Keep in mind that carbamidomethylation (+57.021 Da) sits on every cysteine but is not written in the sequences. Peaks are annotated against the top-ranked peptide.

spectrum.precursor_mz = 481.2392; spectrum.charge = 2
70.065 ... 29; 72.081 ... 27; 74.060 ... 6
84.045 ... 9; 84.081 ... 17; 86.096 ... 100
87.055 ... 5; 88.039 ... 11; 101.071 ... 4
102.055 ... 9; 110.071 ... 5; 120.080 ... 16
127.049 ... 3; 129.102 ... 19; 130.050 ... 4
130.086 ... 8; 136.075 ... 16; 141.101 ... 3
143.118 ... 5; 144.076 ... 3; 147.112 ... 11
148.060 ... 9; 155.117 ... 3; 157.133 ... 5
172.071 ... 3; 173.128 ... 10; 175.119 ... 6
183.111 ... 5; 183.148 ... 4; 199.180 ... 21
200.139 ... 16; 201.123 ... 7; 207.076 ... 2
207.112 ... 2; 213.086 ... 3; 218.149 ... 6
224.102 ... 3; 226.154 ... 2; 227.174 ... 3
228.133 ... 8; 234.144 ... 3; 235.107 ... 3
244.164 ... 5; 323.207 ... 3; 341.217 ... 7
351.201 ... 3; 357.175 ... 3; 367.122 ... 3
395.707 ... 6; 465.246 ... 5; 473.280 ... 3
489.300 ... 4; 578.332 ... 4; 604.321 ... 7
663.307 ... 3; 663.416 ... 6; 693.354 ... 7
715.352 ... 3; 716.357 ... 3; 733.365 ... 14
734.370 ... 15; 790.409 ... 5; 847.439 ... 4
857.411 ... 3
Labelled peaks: y(1) +K at 147.11 | y(3) +GF at 351.20 | y(4) +N at 465.25 | y(5) +I at 578.33 | y(6) +D at 693.35 | y(7) +P at 790.41 | y(7)²⁺ at 395.71 | y(8) +G at 847.44 | b(2) +NG at 172.07 | y(1)-H2O at 129.10 | y(1)-NH3 at 130.09 | b(4)-NH3 at 367.12 | a(1) at 87.06 | a(2) at 144.08 | imm(P) at 70.07 | imm(K-NH3) at 84.08 | imm(L/I) at 86.10 | imm(D) at 88.04 | imm(F) at 120.08
Proposed sequence: NGPDINGFK
ID confidence: 99%
Mods: none | Formula: C42H64N12O14 | Mass error: -2.8 ppm | Share of listed intensity explained: 47% | Cleavages seen: 7 of 8 | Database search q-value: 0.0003 | Measured neutral mass: 960.464 Da

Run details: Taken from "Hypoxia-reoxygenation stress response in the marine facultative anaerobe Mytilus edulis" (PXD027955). Taxonomy: Mytilus edulis. Sample details: material: digestive gland mitochondria; extract: phosphoprotein enrichment; treatment: normoxic control. Digestion: trypsin. Spectra from Q Exactive.